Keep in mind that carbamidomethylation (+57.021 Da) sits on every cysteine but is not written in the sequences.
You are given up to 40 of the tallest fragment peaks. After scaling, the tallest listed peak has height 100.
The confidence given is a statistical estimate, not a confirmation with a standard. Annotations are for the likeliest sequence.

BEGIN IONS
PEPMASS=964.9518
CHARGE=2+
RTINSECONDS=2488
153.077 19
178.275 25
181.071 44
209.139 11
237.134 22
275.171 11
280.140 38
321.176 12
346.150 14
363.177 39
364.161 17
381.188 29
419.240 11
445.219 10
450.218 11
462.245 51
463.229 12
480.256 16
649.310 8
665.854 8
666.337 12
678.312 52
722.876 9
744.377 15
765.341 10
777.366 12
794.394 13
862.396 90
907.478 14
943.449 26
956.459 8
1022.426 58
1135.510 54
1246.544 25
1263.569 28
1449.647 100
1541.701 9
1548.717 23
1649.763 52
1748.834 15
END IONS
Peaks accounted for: y3 at 321.176, y4 at 450.218, y6 at 678.312, y7 at 765.341, y8 at 862.396, y9 at 1022.426, y10 at 1135.510, y11 at 1263.569, y12 at 1449.647, y13 at 1548.717, y14 at 1649.763, y15 at 1748.834, b1 at 181.071, b2 at 280.140, b3 at 381.188, b4 at 480.256, b5 at 666.337, b6 at 794.394, b7 at 907.478, y11-NH3 at 1246.544, b3-H2O at 363.177, b4-H2O at 462.245, b6-NH3 at 777.366, a1 at 153.077
Matches:
1. (carb)-HVTVWQLCPSPMESSK	probable
Modified residues: carbamylation on the N-terminus; Chemical formula: C83H129N23O26S2; Precursor error: -1.6 ppm; Explained intensity: 79%; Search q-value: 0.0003; Protein: WD repeat and coiled-coil-containing protein (WDCP, Q9H6R7); Location: 84-99; Organism: Homo sapiens; Order not fixed by the main ion series: P11-M12, S14-K16

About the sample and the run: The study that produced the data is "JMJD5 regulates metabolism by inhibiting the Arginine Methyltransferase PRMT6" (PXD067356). The study's record names Homo sapiens and Mus musculus. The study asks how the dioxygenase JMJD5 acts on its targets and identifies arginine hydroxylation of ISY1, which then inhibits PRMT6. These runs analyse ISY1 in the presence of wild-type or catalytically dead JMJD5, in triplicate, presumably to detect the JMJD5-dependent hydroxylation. Conditions of this sample: genotype: JMJD5 catalytically dead mutant. The digest was prepared with trypsin. The spectra come from Orbitrap Fusion Lumos, and fragmentation was by HCD.